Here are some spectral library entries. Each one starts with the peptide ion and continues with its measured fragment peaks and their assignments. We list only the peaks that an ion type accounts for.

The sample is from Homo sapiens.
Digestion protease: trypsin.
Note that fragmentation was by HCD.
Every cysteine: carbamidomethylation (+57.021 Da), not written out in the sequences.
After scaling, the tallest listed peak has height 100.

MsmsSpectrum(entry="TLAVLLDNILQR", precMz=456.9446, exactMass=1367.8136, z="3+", ions=[(143.118, 27, "internal AV-28"), (171.113, 17, "internal AV"), (175.118, 48, "y1"), (185.130, 9, "internal LA"), (185.164, 11, "internal VL-28"), (187.144, 95, "a2"), (199.181, 7, "internal LL-28"), (213.161, 9, "internal VL"), (215.139, 47, "b2"), (227.177, 6, "internal LL"), (229.119, 6, "internal LD"), (230.077, 9, "internal DN"), (284.198, 13, "internal LAV"), (286.179, 49, "b3"), (303.177, 44, "y2"), (343.162, 8, "internal LDN"), (357.251, 12, "a4"), (367.235, 8, "b4-18"), (385.247, 28, "b4"), (399.240, 9, "y3-17"), (416.261, 100, "y3"), (480.318, 11, "b5-18"), (498.329, 14, "b5"), (529.346, 14, "y4"), (626.359, 10, "y5-17"), (643.390, 26, "y5"), (741.388, 17, "y6-17"), (758.421, 25, "y6"), (854.475, 8, "y7-17"), (871.501, 11, "y7"), (984.581, 8, "y8")])
P(correct): 99%